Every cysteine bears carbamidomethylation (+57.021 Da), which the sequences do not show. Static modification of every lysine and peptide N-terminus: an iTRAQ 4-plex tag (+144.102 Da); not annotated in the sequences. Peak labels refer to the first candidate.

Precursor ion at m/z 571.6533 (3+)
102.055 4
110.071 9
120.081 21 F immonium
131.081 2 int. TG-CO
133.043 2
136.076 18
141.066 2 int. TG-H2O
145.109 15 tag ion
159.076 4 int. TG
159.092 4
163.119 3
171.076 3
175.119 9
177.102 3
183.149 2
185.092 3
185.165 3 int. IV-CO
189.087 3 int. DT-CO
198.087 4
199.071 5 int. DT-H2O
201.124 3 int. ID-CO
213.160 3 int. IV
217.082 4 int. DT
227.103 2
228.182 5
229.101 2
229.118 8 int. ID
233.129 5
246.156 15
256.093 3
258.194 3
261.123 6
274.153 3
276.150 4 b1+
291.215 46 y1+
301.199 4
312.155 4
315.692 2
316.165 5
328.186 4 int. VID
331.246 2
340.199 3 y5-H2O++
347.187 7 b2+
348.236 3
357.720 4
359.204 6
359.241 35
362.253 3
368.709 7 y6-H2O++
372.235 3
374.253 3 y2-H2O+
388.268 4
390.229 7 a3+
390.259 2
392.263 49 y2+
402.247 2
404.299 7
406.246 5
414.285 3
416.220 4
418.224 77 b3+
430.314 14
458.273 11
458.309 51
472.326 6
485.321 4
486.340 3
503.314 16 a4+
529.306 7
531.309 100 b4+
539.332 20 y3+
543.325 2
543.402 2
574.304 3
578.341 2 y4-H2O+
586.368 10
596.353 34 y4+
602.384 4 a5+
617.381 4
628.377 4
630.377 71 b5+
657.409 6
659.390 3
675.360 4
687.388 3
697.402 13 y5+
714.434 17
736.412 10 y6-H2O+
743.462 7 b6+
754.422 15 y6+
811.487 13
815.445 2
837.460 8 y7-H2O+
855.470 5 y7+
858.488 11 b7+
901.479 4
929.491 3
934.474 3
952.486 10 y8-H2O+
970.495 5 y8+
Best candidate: MAAIVIDTGTGFTK
Conf.: almost certain, 99%
Elemental formula: C71[13C]6H129N17[15N]2O22S; Calculated monoisotopic mass: 1711.9422 Da; Mass error: -2.4 ppm; Matched intensity: 61%; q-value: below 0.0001; Protein: Actin-like 11 (Actl11, Q9D5V1); Location: 858-871; Taxon: Mus musculus; Observed mass: 1711.938 Da; Residues whose order the peaks leave open: none

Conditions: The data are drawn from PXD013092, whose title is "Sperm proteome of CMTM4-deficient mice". Sample source (organism): Mus musculus. Recorded for this sample: material: sperm; itraq mix: Cmtm4 knockout and wild type. Peptides were produced with trypsin as the protease. Run on Q Exactive.